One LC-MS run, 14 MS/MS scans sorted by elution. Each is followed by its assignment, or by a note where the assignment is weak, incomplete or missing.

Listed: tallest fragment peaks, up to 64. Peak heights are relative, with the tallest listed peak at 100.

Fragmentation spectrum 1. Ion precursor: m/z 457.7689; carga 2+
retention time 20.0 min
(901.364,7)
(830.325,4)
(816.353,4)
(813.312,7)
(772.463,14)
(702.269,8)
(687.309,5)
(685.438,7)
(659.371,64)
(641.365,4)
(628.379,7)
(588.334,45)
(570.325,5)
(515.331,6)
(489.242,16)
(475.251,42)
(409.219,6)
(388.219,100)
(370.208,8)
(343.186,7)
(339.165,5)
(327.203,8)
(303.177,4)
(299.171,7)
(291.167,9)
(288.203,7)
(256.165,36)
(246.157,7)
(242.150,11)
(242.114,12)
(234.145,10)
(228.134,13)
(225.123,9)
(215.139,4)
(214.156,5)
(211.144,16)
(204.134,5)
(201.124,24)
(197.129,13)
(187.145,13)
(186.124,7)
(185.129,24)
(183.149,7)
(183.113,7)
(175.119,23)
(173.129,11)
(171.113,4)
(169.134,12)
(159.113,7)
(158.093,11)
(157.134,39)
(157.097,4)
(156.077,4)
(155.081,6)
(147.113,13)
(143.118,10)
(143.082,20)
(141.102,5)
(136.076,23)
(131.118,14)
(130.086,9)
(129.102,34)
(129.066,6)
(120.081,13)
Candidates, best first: {"AALALSPGSK": "99%"}
Theoretical neutral mass: 913.5233 Da
Mass error: -0.0 ppm
Stretches of unproven order: none
Ions assigned: 147.113 (y1); 234.145 (y2); 291.167 (y3); 388.219 (y4); 475.251 (y5); 588.334 (y6); 659.371 (y7); 772.463 (y8); 143.082 (b2); 256.165 (b3); 327.203 (b4); 129.102 (y1-H2O); 130.086 (y1-NH3); 370.208 (y4-H2O); 570.325 (y6-H2O); 641.365 (y7-H2O); 155.081 (PG internal); 157.134 (AL-CO internal); 173.129 (LS-CO internal); 183.113 (LS-H2O internal); 185.129 (AL internal); 201.124 (LS internal); 242.114 (SPG internal)

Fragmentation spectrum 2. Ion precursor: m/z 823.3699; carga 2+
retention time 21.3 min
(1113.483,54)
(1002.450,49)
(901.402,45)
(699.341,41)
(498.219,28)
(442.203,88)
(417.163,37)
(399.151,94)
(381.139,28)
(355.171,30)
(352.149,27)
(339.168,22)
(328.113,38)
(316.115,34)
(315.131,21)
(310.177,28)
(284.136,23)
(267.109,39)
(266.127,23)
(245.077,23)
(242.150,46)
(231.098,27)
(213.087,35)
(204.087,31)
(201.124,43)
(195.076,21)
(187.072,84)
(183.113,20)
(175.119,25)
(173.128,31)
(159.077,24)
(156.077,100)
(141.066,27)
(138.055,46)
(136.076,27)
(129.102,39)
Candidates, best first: {"ADETVQTSDGSISAQH": "99%"}
Theoretical neutral mass: 1644.7227 Da
Mass error: +1.5 ppm
Stretches of unproven order: A1-D2, V5-Q6, S8-D9, G10-I12
Ions assigned: 156.077 (y1); 284.136 (y2); 355.171 (y3); 442.203 (y4); 699.341 (y7); 901.402 (y9); 1002.450 (y10); 187.072 (b2); 316.115 (b3); 417.163 (b4); 266.127 (y2-H2O); 267.109 (y2-NH3); 1113.483 (y11-NH3); 399.151 (b4-H2O); 498.219 (b5-H2O); 159.077 (a2); 173.128 (TV-CO internal); 183.113 (TV-H2O internal); 201.124 (TV internal); 213.087 (ET-H2O internal); 231.098 (ET internal); 245.077 (DE internal)

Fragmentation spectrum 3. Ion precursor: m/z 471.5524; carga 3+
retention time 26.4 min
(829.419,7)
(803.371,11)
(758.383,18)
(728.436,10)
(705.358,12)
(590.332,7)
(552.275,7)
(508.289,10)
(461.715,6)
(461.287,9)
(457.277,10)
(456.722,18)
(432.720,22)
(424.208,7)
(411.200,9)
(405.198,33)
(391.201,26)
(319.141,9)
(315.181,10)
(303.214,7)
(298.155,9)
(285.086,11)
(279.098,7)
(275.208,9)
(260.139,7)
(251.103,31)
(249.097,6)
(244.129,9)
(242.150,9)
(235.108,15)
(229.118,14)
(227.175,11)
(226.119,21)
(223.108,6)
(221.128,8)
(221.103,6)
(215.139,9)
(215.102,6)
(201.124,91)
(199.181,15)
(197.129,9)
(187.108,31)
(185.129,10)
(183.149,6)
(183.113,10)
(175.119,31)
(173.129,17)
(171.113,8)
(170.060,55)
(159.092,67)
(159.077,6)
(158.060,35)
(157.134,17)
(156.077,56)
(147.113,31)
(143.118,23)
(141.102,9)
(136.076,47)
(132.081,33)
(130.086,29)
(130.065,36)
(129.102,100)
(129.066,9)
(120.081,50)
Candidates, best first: {"WDYDKN[Deamidated]EWKK": "80%"}
Ions assigned: 147.113 (y1); 275.208 (y2); 461.287 (y3); 590.332 (y4); 705.358 (y5); 129.102 (y1-H2O); 130.086 (y1-NH3); 136.076 (imm Y); 159.092 (imm W)

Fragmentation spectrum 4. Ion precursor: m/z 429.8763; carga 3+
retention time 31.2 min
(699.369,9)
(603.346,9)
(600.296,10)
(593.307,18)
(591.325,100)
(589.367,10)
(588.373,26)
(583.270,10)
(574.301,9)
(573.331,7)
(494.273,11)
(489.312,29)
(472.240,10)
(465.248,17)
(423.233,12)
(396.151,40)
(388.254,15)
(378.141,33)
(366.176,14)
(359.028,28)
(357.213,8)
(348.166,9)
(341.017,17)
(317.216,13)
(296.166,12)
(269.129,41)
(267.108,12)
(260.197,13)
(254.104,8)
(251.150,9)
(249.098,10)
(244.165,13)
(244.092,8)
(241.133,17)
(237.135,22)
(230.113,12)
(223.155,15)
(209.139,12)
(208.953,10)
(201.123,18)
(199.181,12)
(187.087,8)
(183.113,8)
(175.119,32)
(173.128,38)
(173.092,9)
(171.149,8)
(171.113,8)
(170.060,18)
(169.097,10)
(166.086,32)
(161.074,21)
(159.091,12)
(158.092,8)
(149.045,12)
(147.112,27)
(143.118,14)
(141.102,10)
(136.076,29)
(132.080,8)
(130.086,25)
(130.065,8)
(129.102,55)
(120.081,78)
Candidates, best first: {"GMEEHIPATFR": "65%"}
Ions assigned: 175.119 (y1); 423.233 (y3); 494.273 (y4); 591.325 (y5); 296.166 (y5^2); 158.092 (y1-NH3); 574.301 (y5-NH3); 161.074 (a2); 378.141 (EEH-H2O internal); 396.151 (EEH internal); 120.081 (imm F)

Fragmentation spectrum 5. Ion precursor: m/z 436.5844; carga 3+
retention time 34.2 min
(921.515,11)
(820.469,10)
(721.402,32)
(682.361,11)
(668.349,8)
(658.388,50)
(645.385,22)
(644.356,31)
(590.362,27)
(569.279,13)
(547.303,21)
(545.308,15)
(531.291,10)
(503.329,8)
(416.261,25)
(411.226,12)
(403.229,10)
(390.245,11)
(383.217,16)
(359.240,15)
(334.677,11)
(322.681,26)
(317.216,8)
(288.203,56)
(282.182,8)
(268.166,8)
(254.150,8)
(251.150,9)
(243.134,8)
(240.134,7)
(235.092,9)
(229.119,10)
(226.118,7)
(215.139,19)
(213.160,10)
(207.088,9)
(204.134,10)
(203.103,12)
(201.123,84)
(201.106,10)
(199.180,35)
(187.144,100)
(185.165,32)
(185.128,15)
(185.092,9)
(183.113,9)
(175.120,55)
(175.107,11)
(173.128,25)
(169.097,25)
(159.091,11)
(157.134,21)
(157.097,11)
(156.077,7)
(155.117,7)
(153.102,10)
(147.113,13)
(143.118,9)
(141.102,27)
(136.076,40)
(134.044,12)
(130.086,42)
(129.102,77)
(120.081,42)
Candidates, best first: {"TTIATVMSLSKR": "90%"}
Theoretical neutral mass: 1306.7279 Da
Mass error: +2.7 ppm
Stretches of unproven order: I3-A4, S10-K11
Ions assigned: 175.120 (y1); 390.245 (y3); 503.329 (y4); 590.362 (y5); 721.402 (y6); 820.469 (y7); 921.515 (y8); 203.103 (b2); 185.092 (b2-H2O); 175.107 (a2)

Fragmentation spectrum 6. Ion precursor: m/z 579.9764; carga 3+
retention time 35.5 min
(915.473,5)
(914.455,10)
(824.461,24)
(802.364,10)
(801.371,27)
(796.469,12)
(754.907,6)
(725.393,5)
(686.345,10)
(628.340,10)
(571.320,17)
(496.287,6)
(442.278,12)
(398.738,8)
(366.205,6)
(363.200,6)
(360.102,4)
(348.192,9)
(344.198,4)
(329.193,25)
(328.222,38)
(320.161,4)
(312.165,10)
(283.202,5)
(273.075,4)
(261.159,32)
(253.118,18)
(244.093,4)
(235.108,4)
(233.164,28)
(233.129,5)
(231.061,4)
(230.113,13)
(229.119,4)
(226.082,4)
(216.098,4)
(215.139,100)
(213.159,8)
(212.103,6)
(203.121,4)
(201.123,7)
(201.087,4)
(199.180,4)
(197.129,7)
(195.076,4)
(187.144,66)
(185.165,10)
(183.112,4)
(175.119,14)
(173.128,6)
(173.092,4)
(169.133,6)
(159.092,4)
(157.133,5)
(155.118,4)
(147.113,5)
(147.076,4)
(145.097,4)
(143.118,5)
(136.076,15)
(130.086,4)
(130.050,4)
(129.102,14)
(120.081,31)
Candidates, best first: {"TQLREPVLN[Deamidated]DELPGR": "99%"}
Theoretical neutral mass: 1736.9057 Da
Mass error: +1.0 ppm
Stretches of unproven order: T1-Q2, L3-E5, P13-G14
Ions assigned: 175.119 (y1); 329.193 (y3); 442.278 (y4); 571.320 (y5); 686.345 (y6); 801.371 (y7); 914.455 (y8); 754.907 (y13^2); 230.113 (b2); 628.340 (b5); 725.393 (b6); 363.200 (b6^2); 824.461 (b7); 312.165 (y3-NH3); 212.103 (b2-H2O); 796.469 (a7); 360.102 (N[Deamidated]DE internal); 496.287 (LREP internal)

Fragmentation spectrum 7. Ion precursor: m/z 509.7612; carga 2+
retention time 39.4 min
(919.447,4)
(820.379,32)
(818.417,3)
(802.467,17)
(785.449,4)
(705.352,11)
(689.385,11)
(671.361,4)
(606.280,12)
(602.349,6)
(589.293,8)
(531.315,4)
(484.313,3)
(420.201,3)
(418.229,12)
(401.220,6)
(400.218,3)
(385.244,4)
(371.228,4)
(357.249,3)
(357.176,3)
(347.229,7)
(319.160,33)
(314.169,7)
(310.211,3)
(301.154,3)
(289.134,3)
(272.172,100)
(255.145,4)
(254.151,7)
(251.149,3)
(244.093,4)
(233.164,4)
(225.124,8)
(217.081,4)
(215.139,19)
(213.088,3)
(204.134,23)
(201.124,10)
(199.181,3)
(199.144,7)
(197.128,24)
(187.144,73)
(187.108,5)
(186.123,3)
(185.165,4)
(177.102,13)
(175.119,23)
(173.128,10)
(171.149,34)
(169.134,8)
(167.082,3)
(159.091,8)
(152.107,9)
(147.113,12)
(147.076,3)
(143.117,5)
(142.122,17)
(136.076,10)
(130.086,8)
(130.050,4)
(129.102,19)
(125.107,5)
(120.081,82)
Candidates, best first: {"VVDVWNMR": "99%"}
Theoretical neutral mass: 1017.5066 Da
Mass error: +1.2 ppm
Stretches of unproven order: N6-M7
Ions assigned: 175.119 (y1); 420.201 (y3); 606.280 (y4); 705.352 (y5); 820.379 (y6); 919.447 (y7); 199.144 (b2); 314.169 (b3); 289.134 (y2-NH3); 171.149 (a2); 159.091 (imm W)

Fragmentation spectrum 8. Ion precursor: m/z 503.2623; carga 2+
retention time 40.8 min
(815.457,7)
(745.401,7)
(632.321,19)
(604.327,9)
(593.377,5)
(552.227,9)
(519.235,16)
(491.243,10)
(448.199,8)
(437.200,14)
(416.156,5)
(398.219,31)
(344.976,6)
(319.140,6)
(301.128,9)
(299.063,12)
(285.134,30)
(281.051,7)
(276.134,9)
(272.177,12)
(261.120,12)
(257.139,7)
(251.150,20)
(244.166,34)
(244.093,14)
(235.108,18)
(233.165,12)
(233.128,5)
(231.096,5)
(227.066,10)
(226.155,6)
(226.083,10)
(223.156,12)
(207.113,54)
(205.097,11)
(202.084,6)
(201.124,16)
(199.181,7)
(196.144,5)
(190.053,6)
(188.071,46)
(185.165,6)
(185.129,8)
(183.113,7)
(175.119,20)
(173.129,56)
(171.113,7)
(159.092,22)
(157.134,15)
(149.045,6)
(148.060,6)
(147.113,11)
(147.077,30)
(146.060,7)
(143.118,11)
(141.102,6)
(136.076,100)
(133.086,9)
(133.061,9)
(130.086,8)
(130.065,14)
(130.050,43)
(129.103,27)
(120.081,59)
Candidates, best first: {"AYFHLLNQ": "98%"}
Theoretical neutral mass: 1004.5080 Da
Mass error: +2.1 ppm
Stretches of unproven order: A1-Y2, F3-H4
Ions assigned: 147.077 (y1); 261.120 (y2); 235.108 (b2); 519.235 (b4); 632.321 (b5); 745.401 (b6); 130.050 (y1-NH3); 244.093 (y2-NH3); 207.113 (a2); 491.243 (a4); 604.327 (a5); 398.219 (FHL internal); 448.199 (YFH internal); 120.081 (imm F); 136.076 (imm Y)

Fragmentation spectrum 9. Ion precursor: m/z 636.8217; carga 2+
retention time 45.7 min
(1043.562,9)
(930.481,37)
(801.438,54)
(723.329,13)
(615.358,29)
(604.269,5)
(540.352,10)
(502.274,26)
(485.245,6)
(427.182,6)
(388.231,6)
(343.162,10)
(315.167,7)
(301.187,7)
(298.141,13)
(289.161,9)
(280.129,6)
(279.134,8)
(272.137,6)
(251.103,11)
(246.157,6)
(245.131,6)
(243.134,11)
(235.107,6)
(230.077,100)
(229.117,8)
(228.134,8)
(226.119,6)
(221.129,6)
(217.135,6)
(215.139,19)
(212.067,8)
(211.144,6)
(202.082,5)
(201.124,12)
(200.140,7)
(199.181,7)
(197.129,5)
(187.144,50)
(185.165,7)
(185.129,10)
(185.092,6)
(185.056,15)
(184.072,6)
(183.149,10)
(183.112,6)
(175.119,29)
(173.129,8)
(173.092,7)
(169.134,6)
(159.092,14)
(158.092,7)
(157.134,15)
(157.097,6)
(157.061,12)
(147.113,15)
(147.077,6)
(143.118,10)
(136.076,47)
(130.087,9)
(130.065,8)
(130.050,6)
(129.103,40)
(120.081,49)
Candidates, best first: {"NN[Deamidated]IEWLNVNR": "60%", "N[Deamidated]NIEWLNVNR": "40%"}
These differ only in where the modification sits.
Ions assigned under the best match: 175.119 (y1); 289.161 (y2); 388.231 (y3); 502.274 (y4); 615.358 (y5); 801.438 (y6); 930.481 (y7); 1043.562 (y8); 230.077 (b2); 343.162 (b3); 158.092 (y1-NH3); 272.137 (y2-NH3); 485.245 (y4-NH3); 212.067 (b2-H2O); 202.082 (a2); 315.167 (a3); 159.092 (imm W)

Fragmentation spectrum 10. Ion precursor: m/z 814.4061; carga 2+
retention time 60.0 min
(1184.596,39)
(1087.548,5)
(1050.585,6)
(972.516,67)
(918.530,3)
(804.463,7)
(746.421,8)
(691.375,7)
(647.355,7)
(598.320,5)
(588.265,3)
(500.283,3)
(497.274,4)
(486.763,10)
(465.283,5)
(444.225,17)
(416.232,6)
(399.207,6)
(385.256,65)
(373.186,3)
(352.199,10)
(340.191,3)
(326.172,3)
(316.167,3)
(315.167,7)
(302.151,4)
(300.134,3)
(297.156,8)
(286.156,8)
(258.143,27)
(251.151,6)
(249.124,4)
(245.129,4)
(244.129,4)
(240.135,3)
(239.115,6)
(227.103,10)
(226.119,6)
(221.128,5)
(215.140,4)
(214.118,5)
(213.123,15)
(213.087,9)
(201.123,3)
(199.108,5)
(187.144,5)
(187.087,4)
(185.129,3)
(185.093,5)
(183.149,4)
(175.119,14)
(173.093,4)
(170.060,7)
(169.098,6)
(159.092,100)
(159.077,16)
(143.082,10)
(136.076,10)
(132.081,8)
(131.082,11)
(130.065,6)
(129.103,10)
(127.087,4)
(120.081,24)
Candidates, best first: {"SAVWPDPEVFDPLR": "99%"}
Theoretical neutral mass: 1626.8042 Da
Mass error: -4.0 ppm
Stretches of unproven order: S1-A2, P7-E8, P12-L13
Ions assigned: 175.119 (y1); 385.256 (y3); 500.283 (y4); 647.355 (y5); 746.421 (y6); 972.516 (y8); 486.763 (y8^2); 1087.548 (y9); 1184.596 (y10); 159.077 (b2); 258.143 (b3); 444.225 (b4); 240.135 (b3-H2O); 131.082 (a2); 416.232 (a4); 185.093 (PD-CO internal); 199.108 (PE-CO internal); 213.087 (PD internal); 227.103 (PE internal); 286.156 (VW internal); 326.172 (PEV internal); 588.265 (PEVFD internal); 120.081 (imm F); 159.092 (imm W)

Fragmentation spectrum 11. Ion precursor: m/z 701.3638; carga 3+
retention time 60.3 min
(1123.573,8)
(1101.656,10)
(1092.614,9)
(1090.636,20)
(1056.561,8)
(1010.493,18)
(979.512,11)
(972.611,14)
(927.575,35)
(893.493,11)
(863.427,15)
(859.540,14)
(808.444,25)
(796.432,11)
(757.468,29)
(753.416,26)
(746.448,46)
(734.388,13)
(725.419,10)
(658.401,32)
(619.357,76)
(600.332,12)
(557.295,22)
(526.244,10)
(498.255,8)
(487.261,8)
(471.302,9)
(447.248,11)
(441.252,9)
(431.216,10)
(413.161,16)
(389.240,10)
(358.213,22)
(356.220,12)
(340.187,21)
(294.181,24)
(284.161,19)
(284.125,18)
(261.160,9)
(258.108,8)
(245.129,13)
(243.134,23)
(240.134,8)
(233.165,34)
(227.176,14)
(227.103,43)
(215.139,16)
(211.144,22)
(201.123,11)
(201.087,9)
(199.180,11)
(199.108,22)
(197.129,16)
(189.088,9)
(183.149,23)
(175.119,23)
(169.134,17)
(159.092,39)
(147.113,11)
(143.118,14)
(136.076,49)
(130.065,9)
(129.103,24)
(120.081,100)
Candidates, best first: {"KEEGLPVPELFEDPLFSR": "90%"}
Theoretical neutral mass: 2101.0732 Da
Mass error: -1.7 ppm
Stretches of unproven order: K1-L5, P6-V7, P8-E9, P14-S17
Ions assigned: 175.119 (y1); 619.357 (y5); 734.388 (y6); 863.427 (y7); 1010.493 (y8); 1123.573 (y9); 557.295 (b5); 753.416 (b7); 979.512 (b9); 240.134 (b2-H2O); 725.419 (a7); 294.181 (PVP internal); 340.187 (PEL internal); 358.213 (PLF internal); 120.081 (imm F)

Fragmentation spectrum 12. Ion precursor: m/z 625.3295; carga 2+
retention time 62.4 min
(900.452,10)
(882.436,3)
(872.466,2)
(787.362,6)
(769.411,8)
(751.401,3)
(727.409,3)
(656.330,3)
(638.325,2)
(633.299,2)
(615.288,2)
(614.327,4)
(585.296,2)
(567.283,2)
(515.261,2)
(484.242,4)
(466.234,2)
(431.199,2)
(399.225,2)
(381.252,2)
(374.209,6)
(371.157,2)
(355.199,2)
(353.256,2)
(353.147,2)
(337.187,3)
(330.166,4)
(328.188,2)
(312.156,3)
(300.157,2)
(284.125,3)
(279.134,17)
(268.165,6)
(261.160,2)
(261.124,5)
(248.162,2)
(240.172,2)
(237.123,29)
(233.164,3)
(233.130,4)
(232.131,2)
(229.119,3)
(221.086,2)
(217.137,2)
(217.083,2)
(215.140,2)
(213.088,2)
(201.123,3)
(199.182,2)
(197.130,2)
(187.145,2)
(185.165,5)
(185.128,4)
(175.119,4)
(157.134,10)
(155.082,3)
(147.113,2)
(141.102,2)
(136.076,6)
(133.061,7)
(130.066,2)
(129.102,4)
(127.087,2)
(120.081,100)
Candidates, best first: {"LPGISETAMIFA": "70%"}
Ions assigned: 237.123 (y2); 268.165 (b3); 381.252 (b4); 769.411 (b8); 900.452 (b9); 751.401 (b8-H2O); 882.436 (b9-H2O); 240.172 (a3); 353.256 (a4); 127.087 (PG-CO internal); 155.082 (PG internal); 201.123 (IS internal); 217.083 (SE internal); 233.164 (IF-CO internal); 261.160 (IF internal); 312.156 (ISE-H2O internal); 330.166 (ISE internal); 355.199 (PGIS internal); 484.242 (PGISE internal); 120.081 (imm F)

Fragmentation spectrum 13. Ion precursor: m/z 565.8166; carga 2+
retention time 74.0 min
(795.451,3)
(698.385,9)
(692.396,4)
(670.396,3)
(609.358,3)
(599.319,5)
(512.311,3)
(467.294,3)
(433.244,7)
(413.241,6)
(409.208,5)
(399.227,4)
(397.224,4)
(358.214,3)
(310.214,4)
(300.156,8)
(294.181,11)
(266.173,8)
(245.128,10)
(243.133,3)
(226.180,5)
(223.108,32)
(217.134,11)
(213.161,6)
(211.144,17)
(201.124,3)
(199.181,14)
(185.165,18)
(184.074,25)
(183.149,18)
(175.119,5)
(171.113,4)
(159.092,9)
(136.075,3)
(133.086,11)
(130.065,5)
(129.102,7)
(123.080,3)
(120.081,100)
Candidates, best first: {"VLGELWPLFG": "99%"}
Theoretical neutral mass: 1129.6172 Da
Mass error: +1.3 ppm
Stretches of unproven order: V1-L2, G3-E4, F9-G10
Ions assigned: 223.108 (y2); 433.244 (y4); 213.161 (b2); 399.227 (b4); 512.311 (b5); 698.385 (b6); 795.451 (b7); 185.165 (a2); 670.396 (a6); 171.113 (LG internal); 183.149 (PL-CO internal); 211.144 (PL internal); 243.133 (EL internal); 300.156 (LGE internal); 358.214 (PLF internal); 397.224 (LWP internal); 413.241 (LGEL internal); 120.081 (imm F); 159.092 (imm W)

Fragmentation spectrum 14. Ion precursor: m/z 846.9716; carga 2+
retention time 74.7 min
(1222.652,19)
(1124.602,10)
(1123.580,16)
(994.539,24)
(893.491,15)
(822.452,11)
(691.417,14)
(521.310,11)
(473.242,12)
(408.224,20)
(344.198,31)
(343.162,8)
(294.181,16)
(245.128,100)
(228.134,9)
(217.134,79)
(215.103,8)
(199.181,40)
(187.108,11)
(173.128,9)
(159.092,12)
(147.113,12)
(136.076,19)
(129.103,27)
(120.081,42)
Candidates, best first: {"LIPFVETAMGLLNFK": "99%"}
Theoretical neutral mass: 1691.9321 Da
Mass error: -2.0 ppm
Stretches of unproven order: L1-F4, G10-L11
Ions assigned: 147.113 (y1); 294.181 (y2); 408.224 (y3); 521.310 (y4); 691.417 (y6); 822.452 (y7); 893.491 (y8); 994.539 (y9); 1123.580 (y10); 1222.652 (y11); 129.103 (y1-H2O); 199.181 (a2); 217.134 (PF-CO internal); 228.134 (LN internal); 245.128 (PF internal); 344.198 (PFV internal); 473.242 (PFVE internal); 120.081 (imm F)

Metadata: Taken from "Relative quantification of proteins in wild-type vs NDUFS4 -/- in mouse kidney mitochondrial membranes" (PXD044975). Origin (species): Mus musculus. Experimental condition: material: kidney mitochondrial membranes; genotype: wild type; health: healthy; time: age 4-5 weeks. The protein sample was treated with trypsin for digestion. Fragmentation by HCD; spectra measured on Q Exactive HF.